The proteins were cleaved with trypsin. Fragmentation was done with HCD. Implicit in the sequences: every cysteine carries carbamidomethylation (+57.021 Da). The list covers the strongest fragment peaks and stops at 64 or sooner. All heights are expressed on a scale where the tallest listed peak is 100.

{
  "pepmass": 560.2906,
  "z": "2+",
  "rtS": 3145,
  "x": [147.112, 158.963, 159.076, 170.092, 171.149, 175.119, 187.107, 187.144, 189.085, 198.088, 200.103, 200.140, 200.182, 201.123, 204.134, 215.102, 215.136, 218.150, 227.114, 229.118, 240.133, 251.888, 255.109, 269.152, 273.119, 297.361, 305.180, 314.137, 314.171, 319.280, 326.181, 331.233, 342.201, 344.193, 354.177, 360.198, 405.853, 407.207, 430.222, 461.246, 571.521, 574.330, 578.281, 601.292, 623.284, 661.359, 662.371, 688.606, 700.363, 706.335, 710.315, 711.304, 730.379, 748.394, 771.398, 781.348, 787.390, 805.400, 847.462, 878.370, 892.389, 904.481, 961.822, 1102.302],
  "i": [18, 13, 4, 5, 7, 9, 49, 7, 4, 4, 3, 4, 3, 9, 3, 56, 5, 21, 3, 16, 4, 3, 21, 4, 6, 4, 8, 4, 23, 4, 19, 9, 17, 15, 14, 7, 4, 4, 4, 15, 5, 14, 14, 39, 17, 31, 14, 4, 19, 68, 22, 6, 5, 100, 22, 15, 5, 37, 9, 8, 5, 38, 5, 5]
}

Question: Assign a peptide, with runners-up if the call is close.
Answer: GGTGVSSLTANR (firm)

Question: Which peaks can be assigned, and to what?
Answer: y1+ 175.119, b3-H2O+ 198.088, b4-H2O+ 255.109, b4+ 273.119, b5-H2O+ 354.177, y3+ 360.198, y4+ 461.246, y5+ 574.330, y6+ 661.359, y7-H2O+ 730.379, y7+ 748.394, y8+ 847.462, y9+ 904.481

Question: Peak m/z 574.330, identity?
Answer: m/z 574.330 is y5+: the last 5 residues (LTANR), charge 1+.

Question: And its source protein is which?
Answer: Cell wall anchor protein (B9G79_10420, A0A1Z3N903, Bdellovibrio bacteriovorus), residues 839 to 850.